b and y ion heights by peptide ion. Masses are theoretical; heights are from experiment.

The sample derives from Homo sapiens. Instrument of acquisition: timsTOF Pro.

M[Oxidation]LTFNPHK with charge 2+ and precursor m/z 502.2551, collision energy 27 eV
857.397|335 = b7,
856.468|426 = y7,
743.383|999 = y6,
720.339|505 = b6,
642.336|573 = y5,
623.286|110 = b5,
509.243|505 = b4,
495.267|512 = y4,
381.224|755 = y3,
261.127|603 = b2

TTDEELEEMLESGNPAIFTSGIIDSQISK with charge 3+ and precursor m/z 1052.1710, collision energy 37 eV
818.341|731 = b7,
790.430|410 = y7,
689.299|589 = b6,
677.346|999 = y6,
648.346|544 = y12++,
234.145|879 = y2

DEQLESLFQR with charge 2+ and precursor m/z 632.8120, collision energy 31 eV
1149.590|25 = y9,
1090.505|25 = b9,
1020.547|176 = y8,
892.489|210 = y7,
779.405|944 = y6,
702.294|152 = b6,
650.362|999 = y5,
615.262|30 = b5,
563.330|368 = y4,
486.219|102 = b4,
450.246|383 = y3,
373.135|605 = b3,
303.178|281 = y2,
245.077|180 = b2

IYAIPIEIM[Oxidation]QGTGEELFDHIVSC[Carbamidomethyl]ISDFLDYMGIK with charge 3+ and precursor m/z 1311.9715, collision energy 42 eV
1294.606|907 = y22++,
1144.069|686 = b20++,
1006.976|458 = y17++,
800.455|389 = b7,
726.349|999 = y6,
671.413|420 = b6,
461.276|869 = b4,
348.192|892 = b3,
317.218|420 = y3,
277.155|930 = b2

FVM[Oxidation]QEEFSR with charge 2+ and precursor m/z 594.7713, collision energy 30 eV
1041.467|110 = y8,
1014.424|72 = b8,
942.399|682 = y7,
927.392|87 = b7,
795.363|999 = y6,
780.323|75 = b6,
667.305|470 = y5,
651.281|62 = b5,
538.262|466 = y4,
522.238|219 = b4,
409.219|282 = y3,
394.180|214 = b3,
262.151|97 = y2,
247.144|154 = b2

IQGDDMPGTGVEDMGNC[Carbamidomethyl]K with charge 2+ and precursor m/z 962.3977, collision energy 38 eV
1009.408|385 = y9,
853.318|626 = y7,
660.266|313 = b6,
609.248|554 = y5,
529.225|999 = b5

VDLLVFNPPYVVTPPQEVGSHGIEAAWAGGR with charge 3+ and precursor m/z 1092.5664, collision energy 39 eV
1238.124|366 = y24++,
1189.598|505 = y23++,
960.472|58 = y19++,
898.503|145 = b8,
801.451|679 = b7,
688.353|517 = y7,
687.408|337 = b6,
540.339|540 = b5,
441.271|552 = b4,
328.187|999 = b3

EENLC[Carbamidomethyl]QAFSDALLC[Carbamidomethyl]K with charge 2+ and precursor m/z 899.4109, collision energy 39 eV
1425.687|122 = y12,
1312.602|191 = y11,
1152.572|834 = y10,
1024.513|556 = y9,
992.414|912 = b8,
953.476|791 = y8,
806.408|330 = y7,
774.309|791 = b6,
719.376|799 = y6,
646.250|895 = b5,
533.312|339 = y4,
486.219|808 = b4,
420.228|634 = y3,
373.135|999 = b3,
307.143|782 = y2

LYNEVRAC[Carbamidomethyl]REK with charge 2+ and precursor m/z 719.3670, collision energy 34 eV
1162.579|343 = b9,
1161.579|728 = y9,
1047.536|632 = y8,
918.494|488 = y7,
520.240|620 = b4,
277.155|999 = b2

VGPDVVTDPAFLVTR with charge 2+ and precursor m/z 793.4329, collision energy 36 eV
1486.790|244 = y14,
1429.769|295 = y13,
1217.689|207 = y11,
1118.620|999 = y10,
1098.547|244 = b11,
1019.552|594 = y9,
918.504|327 = y8,
803.477|580 = y7,
783.388|239 = b8,
668.361|216 = b7,
635.388|400 = y5,
567.314|368 = b6,
488.319|152 = y4,
468.245|962 = b5,
375.235|654 = y3,
369.177|405 = b4,
276.167|506 = y2,
254.150|594 = b3

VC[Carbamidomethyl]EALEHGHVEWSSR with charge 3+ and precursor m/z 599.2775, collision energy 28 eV
1094.513|160 = y9,
1033.452|124 = b9,
957.454|276 = y8,
900.432|129 = y7,
896.393|213 = b8,
848.878|509 = y14++,
839.372|63 = b7,
768.863|999 = y13++,
763.373|201 = y6,
704.342|647 = y12++,
668.823|209 = y11++,
664.305|284 = y5,
631.285|252 = b11++,
612.281|238 = y10++,
547.760|264 = y9++,
535.262|429 = y4,
479.230|170 = y8++,
460.186|143 = b4,
450.720|206 = y7++,
420.189|235 = b7++,
389.149|225 = b3,
349.183|371 = y3,
260.106|289 = b2